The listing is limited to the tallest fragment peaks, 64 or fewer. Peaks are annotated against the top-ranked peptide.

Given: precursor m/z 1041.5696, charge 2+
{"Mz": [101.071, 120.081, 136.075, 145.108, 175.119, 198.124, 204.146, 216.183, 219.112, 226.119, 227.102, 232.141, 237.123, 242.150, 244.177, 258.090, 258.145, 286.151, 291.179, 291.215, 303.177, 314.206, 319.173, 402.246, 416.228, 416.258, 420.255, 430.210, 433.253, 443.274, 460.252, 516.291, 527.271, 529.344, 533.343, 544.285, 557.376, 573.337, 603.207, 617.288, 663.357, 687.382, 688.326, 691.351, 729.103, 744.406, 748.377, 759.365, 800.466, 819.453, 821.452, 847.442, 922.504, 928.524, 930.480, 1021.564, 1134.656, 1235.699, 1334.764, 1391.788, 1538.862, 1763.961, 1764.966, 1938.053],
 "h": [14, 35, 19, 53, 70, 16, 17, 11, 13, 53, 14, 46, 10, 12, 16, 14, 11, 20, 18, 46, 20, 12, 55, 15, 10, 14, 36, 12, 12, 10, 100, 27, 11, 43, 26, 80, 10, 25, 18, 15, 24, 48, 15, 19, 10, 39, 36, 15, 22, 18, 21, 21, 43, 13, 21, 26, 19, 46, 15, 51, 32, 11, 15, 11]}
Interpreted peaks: 175.119 y1 +R, 303.177 y2 +Q, 416.258 y3 +L, 529.344 y4 +L, 821.452 y6 +YE, 922.504 y7 +T, 1021.564 y8 +V, 1134.656 y9 +L, 1235.699 y10 +T, 1334.764 y11 +V, 1391.788 y12 +G, 1538.862 y13 +F, 1763.961 y15 +PQ, 232.141 b1 +[iTRAQ4plex]-S, 319.173 b2 +S, 416.228 b3 +P, 544.285 b4 +Q, 691.351 b5 +F, 748.377 b6 +G, 847.442 b7 +V, 286.151 y2-NH3, 930.480 b8-H2O, 204.146 a1, 291.179 a2, 516.291 a4, 663.357 a5, 819.453 a7, 198.124 internal PQ-CO, 226.119 internal PQ, 242.150 internal LQ, 258.145 internal GVT, 314.206 internal VTL, 430.210 internal PQFG, 101.071 imm Q, 120.081 imm F, 136.075 imm Y, 145.108 intact tag, 1764.966 y15 isotope
Suggested sequence: [iTRAQ4plex]-SSPQFGVTLVTYELLQR (prob. 99%)
Modifications: an iTRAQ 4-plex tag on the N-terminus | Molecular formula: C92[13C]3H152N23[15N]O28 | Theoretical neutral mass: 2081.1279 Da | Error: -1.6 ppm | Explained intensity: 65% | Protein: Electrogenic aspartate/glutamate antiporter SLC25A12, mitochondrial (Slc25a12, Q8BH59) | Residues: 587-603 | Species: Mus musculus | Measured neutral mass: 2081.125 Da | Order not shown by the fragments: Y12-E13

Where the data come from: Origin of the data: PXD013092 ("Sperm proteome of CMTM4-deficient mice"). Organism(s): Mus musculus. Conditions of this sample: material: sperm; itraq mix: Cmtm4 knockout and wild type. For digestion, trypsin was used. What were the spectra measured on? Q Exactive.